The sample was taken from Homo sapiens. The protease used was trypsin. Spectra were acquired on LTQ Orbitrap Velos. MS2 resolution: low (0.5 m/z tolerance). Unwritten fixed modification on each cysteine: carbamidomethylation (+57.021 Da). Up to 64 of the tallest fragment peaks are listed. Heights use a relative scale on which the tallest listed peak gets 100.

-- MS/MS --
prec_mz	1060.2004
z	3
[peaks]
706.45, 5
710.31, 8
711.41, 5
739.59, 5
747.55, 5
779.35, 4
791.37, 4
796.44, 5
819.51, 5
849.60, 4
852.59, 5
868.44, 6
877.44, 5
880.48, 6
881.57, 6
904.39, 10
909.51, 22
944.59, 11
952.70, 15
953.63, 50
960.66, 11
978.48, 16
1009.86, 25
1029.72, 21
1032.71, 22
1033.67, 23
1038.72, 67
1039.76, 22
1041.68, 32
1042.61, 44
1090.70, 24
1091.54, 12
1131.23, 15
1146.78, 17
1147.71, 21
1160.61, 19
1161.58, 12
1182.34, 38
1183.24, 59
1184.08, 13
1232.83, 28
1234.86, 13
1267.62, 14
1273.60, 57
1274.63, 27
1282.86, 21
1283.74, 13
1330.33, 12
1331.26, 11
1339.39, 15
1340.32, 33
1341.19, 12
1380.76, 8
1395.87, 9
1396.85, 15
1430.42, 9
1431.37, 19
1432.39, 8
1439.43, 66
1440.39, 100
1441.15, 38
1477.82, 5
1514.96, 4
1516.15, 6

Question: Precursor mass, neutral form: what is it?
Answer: Applying (m/z − 1.00728) × 3 yields 3177.579 Da.

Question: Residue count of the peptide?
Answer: Residues: 28.

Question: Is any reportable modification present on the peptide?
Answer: Modified: yes (a SILAC label on K28).

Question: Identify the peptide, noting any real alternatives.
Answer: {"WISLNTVALVTDNAVYHWSMEGESQPVK[Label:2H(4)]": "99%"}

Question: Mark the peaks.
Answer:
- y13++, 791.37
- b7-H2O, 796.44
- b8-NH3, 868.44
- y8, 877.44
- y26+++, 960.66
- b18-H2O++, 1033.67
- y18++, 1041.68
- b18++, 1042.61
- y20++, 1147.71
- y21++, 1183.24
- y22++, 1232.83
- y24++, 1340.32
- y25++, 1396.85
- y26-H2O++, 1431.37
- y26++, 1440.39
- b27++, 1514.96